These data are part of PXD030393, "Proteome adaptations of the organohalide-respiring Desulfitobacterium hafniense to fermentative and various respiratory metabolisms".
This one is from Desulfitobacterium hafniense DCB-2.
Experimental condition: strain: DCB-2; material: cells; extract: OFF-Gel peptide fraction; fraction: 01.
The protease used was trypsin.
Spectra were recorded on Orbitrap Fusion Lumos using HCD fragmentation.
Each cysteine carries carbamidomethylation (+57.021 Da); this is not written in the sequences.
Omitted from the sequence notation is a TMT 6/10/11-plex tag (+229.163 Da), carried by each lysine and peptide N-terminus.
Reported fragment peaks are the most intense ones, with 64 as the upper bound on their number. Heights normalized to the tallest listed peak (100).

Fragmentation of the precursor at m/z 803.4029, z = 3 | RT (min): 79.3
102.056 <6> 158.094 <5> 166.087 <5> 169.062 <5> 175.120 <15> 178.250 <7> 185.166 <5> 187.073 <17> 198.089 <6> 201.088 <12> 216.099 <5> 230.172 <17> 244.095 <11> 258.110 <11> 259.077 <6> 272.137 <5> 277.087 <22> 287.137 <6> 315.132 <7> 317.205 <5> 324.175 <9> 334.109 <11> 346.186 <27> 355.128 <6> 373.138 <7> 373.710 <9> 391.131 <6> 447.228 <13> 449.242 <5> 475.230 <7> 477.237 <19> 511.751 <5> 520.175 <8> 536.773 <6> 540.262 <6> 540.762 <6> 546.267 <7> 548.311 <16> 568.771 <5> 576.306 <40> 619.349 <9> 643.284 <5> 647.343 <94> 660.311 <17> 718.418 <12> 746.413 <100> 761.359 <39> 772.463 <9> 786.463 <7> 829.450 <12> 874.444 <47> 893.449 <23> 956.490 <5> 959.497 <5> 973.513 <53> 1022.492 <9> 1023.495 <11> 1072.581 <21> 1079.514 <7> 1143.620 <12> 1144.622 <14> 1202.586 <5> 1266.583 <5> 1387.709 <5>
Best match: SCVAVM(+15.99)EGGEAVVITNAEGNR - very high
Chemical formula: C95[13C]4H167N28[15N]O36S2
Mass error: +8.1 ppm
Matched intensity: 87%
Protein's organism: Desulfitobacterium hafniense
Marked peaks:
ion	m/z
y1 +R	175.120
y3 +GN	346.186
y4 +E	475.230
y5 +A	546.267
y6 +N	660.311
y7 +T	761.359
y8 +I	874.444
y9 +V	973.513
y10 +V	1072.581
y11 +A	1143.620
b1 +S	317.205
b2 +C	477.237
b3 +V	576.306
b4 +A	647.343
b5 +V	746.413
b6 +M(+15.99)	893.449
b7 +E	1022.492
b8 +G	1079.514
y1-NH3	158.094
y2-NH3	272.137
y6-NH3	643.284
y9-NH3	956.490
b6-CH4SO	829.450
a2	449.242
a3	548.311
a4	619.349
a5	718.418
int(EG-H2O)	169.062
int(EG)	187.073
int(TN-H2O)	198.089
int(EA)	201.088
int(TN)	216.099
int(EGG)	244.095
int(GEA)	258.110
int(M(+15.99)E-H2O)	259.077
int(M(+15.99)E)	277.087
int(TNA)	287.137
int(NAE)	315.132
int(M(+15.99)EG)	334.109
int(EGGE)	373.138
int(M(+15.99)EGG)	391.131
immonium E	102.056
cleaved tag	230.172
b7 iso1	1023.495
y11 iso1	1144.622